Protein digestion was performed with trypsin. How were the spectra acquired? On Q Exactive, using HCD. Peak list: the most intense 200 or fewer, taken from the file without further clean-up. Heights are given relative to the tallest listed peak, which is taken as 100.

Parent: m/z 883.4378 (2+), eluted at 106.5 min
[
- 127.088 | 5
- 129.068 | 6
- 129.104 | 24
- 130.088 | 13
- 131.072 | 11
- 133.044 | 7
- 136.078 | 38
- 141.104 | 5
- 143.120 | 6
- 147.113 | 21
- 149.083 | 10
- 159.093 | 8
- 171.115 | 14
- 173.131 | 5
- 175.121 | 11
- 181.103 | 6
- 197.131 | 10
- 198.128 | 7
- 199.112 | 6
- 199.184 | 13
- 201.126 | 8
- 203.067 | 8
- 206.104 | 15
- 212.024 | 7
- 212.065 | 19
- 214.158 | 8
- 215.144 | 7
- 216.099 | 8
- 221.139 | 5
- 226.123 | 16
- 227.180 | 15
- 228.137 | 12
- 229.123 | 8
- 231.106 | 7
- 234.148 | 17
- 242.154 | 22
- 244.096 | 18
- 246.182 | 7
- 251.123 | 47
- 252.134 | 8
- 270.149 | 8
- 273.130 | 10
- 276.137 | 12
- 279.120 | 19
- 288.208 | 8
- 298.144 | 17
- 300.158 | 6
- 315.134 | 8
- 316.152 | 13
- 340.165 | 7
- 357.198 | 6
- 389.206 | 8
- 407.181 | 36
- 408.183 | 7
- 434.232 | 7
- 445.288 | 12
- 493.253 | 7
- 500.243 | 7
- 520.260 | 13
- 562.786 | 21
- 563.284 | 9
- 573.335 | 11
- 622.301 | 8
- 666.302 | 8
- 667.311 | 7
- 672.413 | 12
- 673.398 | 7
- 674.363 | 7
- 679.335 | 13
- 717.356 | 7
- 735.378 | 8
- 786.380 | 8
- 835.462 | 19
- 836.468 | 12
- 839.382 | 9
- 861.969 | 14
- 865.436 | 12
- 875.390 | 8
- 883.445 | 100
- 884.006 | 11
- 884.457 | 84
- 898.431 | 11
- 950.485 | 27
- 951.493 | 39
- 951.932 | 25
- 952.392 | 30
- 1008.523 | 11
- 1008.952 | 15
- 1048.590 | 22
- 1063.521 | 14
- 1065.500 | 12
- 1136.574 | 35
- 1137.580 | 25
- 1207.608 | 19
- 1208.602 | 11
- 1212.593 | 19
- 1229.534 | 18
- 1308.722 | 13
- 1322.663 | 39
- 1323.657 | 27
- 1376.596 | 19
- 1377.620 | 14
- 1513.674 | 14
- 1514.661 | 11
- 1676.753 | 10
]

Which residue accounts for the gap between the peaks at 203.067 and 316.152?
The residue matching the gap of 113.085 is leucine or isoleucine (L/I), residue mass 113.084.

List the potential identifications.
DSLQDAWDYVQAQVK, probability 0.99

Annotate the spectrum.
1322.66  y11
136.08  imm. Y
1136.57  y9
950.49  y8
1323.66  y11 13C
1137.58  y9 13C
147.11  y1
1207.61  y10
835.46  y7
298.14  b3-H2O
130.09  y1-NH3
316.15  b3
836.47  y7 13C
672.41  y6
573.34  y5
1208.60  y10 13C
203.07  b2
159.09  imm. W
246.18  y2